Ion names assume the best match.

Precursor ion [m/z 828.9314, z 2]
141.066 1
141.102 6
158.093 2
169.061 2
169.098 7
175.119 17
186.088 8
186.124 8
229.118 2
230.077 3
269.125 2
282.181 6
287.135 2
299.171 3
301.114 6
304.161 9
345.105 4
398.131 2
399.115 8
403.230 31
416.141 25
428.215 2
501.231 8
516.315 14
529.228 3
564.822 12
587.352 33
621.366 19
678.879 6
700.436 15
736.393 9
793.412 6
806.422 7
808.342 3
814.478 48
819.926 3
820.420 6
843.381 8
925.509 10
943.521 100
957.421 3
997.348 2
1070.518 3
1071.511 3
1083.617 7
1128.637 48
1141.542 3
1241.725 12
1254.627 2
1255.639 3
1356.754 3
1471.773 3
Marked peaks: y1 +R (175.119), y2 +E (304.161), y3 +V (403.230), y4 +I (516.315), y5 +A (587.352), y6 +I (700.436), y7 +N (814.478), y8 +E (943.521), y9 +K[+57.0215] (1128.637), y9^2 (564.822), y10 +L (1241.725), y10^2 (621.366), y11 +D (1356.754), y11^2 (678.879), y12 +D (1471.773), y12^2 (736.393), y13^2 +N (793.412), b2 +AN (186.088), b3 +D (301.114), b4 +D (416.141), b5 +L (529.228), b7 +K[+57.0215]E (843.381), b8 +N (957.421), b9 +I (1070.518), b10 +A (1141.542), b11 +I (1254.627), y2-NH3 (287.135), y8-H2O (925.509), b2-NH3 (169.061), b4-H2O (398.131), b4-NH3 (399.115), a2 (158.093), a5 (501.231), precursor-H2O^2 (819.926), precursor-NH3^2 (820.420), internal-DL (229.118), internal-ND (230.077), internal-NIA (299.171), internal-NDD (345.105), internal-ENIA (428.215), b11 isotope (1255.639)
Suggested sequence: ANDDLK[+57.0215]ENIAIVER
Conf.: fairly confident, 90%
Alternative assignments: -
PTMs: carbamidomethylation on K6 | Calculated mass: 1655.8479 Da | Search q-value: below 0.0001 | Order taken from the database: none

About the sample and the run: Sample from Mus musculus. The sample: material: soleus muscle fiber sarcoplasm, laser-microdissected; extract: tryptic digest. Digestion: trypsin. MS/MS acquired on Q Exactive.